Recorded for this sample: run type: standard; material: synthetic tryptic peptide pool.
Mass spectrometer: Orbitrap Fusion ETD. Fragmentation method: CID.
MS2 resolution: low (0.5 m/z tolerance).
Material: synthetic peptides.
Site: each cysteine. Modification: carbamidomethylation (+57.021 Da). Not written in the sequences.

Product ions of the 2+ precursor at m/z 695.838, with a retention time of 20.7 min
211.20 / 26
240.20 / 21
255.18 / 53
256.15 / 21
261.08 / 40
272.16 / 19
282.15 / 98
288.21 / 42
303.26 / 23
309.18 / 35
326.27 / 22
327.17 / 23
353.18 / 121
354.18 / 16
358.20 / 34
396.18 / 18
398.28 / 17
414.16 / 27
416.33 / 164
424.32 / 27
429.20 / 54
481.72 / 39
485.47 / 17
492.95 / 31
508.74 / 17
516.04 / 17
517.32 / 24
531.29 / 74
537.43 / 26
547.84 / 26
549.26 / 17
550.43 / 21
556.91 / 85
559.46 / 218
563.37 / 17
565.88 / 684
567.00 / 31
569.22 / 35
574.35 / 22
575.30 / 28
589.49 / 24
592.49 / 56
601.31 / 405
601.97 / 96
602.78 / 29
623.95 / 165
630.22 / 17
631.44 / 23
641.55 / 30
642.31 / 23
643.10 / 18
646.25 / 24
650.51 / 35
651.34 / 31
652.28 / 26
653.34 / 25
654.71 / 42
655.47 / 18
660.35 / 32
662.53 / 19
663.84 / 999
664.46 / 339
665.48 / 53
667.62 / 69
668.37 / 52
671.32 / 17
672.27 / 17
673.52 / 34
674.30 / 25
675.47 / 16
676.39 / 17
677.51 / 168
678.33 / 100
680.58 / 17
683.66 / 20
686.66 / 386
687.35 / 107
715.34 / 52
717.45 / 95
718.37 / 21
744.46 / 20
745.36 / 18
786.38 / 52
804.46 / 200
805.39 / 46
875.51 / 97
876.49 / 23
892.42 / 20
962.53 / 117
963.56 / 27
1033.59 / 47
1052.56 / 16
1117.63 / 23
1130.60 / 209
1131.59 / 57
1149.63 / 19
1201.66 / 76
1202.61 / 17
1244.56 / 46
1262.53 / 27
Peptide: [Acetyl]-M[Oxidation]APASASGEDLRK (99%)
Modified residues: acetylation on the N-terminus and oxidation on M1; Molecular formula: C56H95N17O22S; Bond coverage: 12 of 12; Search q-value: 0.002; Neutral mass: 1389.661 Da; Residues the ladder does not order: none
Peak assignments: b2 261.08, y2 303.26, b3 358.20, y3 416.33, b4 429.20, y10++ 517.32, y4 531.29, y11-H2O++ 556.91, y11++ 565.88, b6-H2O 569.22, y12++ 601.31, y5 660.35, b7 674.30, precursor-H2O++ 686.66, y6 717.45, y6 iso1 718.37, y7-H2O 786.38, y7 804.46, y7 iso1 805.39, y8 875.51, y8 iso1 876.49, y9 962.53, y9 iso1 963.56, y10 1033.59, y11 1130.60, y11 iso1 1131.59, y12 1201.66, y12 iso1 1202.61, b12 1244.56